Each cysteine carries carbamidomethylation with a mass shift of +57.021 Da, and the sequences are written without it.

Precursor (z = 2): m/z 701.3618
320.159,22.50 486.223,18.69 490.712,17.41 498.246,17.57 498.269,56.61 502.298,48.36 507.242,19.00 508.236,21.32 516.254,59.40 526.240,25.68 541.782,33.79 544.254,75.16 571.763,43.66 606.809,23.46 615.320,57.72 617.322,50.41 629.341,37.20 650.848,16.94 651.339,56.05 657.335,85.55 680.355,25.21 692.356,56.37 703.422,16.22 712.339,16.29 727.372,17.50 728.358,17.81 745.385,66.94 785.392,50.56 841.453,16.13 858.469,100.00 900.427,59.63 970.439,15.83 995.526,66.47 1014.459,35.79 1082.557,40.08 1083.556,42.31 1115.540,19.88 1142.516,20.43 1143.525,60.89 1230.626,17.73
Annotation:
502.30	y4
617.32	y5
745.39	y6
858.47	y7
995.53	y8
498.27	y8 2+
1082.56	y9
541.78	y9 2+
615.32	y10 2+
650.85	y11 2+
320.16	b3
544.25	b5
657.34	b6
785.39	b7
900.43	b8
1014.46	b9
1142.52	b10
571.76	b10 2+
727.37	y6-H2O
728.36	y6-NH3
841.45	y7-NH3
606.81	y10-NH3 2+
526.24	b5-H2O
516.25	a5
629.34	a6
692.36	precursor-H2O 2+
1083.56	y9 M+1
Peptide call: TAFSHLQDNQIK
P(correct): 0.99
Formula: C61H96N18O20
Calculated monoisotopic mass: 1400.7048 Da
Error: +3.0 ppm
Matched intensity: 79%
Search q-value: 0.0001
Precursor neutral mass: 1400.709 Da
Order taken from the database: I11-K12

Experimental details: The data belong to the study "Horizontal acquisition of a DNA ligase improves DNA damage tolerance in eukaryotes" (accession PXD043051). The origin of the sample is Adineta vaga. Experimental condition: material: whole animal soluble protein extract. The digestion used trypsin. The instrument was timsTOF Pro.